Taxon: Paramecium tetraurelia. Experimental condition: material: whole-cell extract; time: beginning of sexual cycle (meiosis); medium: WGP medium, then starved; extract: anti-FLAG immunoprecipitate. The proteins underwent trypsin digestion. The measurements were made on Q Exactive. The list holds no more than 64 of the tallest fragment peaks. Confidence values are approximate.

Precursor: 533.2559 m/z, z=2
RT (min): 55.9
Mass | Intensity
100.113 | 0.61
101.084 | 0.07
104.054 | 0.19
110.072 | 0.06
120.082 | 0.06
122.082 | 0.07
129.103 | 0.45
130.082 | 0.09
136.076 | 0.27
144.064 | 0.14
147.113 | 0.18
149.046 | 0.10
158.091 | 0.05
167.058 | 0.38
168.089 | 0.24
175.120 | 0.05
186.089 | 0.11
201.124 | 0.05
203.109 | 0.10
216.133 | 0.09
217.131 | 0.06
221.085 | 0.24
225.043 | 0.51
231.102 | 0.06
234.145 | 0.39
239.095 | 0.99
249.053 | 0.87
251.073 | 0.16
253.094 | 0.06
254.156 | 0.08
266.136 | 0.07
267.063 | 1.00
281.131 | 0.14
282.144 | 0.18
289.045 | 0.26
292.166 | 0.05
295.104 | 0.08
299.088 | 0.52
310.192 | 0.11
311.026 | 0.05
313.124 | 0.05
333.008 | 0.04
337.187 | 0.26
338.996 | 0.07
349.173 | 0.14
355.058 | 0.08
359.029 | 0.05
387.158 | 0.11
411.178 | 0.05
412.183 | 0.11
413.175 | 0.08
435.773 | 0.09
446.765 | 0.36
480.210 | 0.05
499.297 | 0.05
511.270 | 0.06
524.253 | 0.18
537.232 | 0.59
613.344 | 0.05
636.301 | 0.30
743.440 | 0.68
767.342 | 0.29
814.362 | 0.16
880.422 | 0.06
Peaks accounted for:
mz,ion
147.113,y1 +K
234.145,y2 +S
349.173,y3 +D
480.210,y4 +M
537.232,y5 +G
636.301,y6 +V
767.342,y7 +M
880.422,y8 +I
186.089,b2 +QG
129.103,y1-H2O
216.133,y2-H2O
282.144,b3-NH3
511.270,b5-H2O
814.362,b8-H2O
158.091,a2
524.253,precursor-H2O^2+
104.054,imm M
Leading candidate: QGIMVGMDSK [firm, 99%]
Chemical formula: C43H76N12O15S2
Observed mass: 1064.497 Da
Cleavage: one end was not made by the enzyme
Residues whose order the peaks leave open: Q1-G2